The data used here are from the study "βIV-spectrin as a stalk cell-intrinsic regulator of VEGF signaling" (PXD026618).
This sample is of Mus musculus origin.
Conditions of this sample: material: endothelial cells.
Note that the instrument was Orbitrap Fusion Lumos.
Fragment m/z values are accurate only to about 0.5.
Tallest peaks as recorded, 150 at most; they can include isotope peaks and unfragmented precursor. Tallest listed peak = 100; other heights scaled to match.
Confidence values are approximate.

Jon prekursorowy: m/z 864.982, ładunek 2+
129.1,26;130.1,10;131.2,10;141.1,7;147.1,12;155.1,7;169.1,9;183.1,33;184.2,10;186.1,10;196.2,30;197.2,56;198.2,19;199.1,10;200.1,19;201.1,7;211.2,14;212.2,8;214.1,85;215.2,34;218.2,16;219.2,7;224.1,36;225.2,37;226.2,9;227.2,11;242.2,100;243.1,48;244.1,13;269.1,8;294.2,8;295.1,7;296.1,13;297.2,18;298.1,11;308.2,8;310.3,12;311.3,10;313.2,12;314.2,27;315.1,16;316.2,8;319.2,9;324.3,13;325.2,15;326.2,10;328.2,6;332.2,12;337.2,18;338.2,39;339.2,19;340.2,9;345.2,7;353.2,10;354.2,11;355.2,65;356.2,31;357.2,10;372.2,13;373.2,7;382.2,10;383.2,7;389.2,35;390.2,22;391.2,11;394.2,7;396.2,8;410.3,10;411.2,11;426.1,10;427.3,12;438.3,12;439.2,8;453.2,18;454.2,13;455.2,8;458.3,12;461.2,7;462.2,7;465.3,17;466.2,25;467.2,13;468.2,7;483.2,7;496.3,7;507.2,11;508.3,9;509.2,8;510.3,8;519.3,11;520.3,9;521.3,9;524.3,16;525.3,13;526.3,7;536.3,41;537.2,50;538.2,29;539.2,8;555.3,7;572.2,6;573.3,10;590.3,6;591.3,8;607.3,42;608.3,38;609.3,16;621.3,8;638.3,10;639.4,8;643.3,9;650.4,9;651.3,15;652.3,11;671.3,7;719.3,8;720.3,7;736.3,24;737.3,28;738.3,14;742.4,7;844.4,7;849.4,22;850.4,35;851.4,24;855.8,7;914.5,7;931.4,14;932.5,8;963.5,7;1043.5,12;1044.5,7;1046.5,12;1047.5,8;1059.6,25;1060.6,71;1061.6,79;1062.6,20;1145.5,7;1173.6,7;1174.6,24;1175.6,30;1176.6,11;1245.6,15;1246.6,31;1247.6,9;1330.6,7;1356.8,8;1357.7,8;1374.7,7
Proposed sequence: no peptide assigned
Precursor neutral mass: 1727.949 Da